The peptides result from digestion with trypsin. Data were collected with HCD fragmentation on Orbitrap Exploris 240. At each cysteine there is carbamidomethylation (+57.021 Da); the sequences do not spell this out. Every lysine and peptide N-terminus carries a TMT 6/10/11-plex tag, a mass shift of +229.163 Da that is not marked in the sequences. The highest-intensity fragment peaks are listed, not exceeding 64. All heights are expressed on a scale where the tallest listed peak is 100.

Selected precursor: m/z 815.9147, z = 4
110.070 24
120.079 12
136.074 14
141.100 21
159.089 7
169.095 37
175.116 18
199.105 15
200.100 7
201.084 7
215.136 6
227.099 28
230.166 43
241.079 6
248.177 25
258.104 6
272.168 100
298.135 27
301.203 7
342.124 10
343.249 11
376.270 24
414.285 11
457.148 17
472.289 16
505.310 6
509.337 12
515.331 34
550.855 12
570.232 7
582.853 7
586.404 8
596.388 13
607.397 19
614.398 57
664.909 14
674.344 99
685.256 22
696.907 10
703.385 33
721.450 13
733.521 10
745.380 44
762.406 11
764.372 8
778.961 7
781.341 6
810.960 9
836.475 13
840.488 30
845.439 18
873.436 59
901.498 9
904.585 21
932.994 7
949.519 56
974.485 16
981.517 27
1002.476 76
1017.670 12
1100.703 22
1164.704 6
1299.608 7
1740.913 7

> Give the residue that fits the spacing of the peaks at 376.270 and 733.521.
The residue matching the gap of 357.251 is lysine (K) with a TMT 6/10/11-plex tag, residue mass 357.258.

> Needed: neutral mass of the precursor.
Result 3259.630 Da; calc: (m/z − 1.00728) × 4.

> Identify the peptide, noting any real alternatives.
IESDAQEPAEPEDDLDIM[Oxidation]LGNKK
Conf.: 99%

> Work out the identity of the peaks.
intact tag 230.166
internal EPA 298.135
internal PED 342.124
b1+ 343.249
y1+ 376.270
internal PEDD 457.148
b2+ 472.289
y5++ 509.337
y6-CH4SO++ 550.855
internal PEDDL 570.232
y6++ 582.853
y8-CH4SO++ 664.909
b4+ 674.344
internal PEDDLD 685.256
y8++ 696.907
y2+ 733.521
b5+ 745.380
y10-CH4SO++ 778.961
y10++ 810.960
a6+ 845.439
b6+ 873.436
y4+ 904.585
y12++ 932.994
y13-CH4SO++ 949.519
a7+ 974.485
y13++ 981.517
b7+ 1002.476
y5+ 1017.670
y6-CH4SO+ 1100.703
y6+ 1164.704
b10+ 1299.608

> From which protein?
Eukaryotic translation initiation factor 2 subunit 2 (Eif2s2, Q99L45), residues 103 to 125.

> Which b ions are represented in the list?
b1, b2, b4, b5, b6, b7 and b10.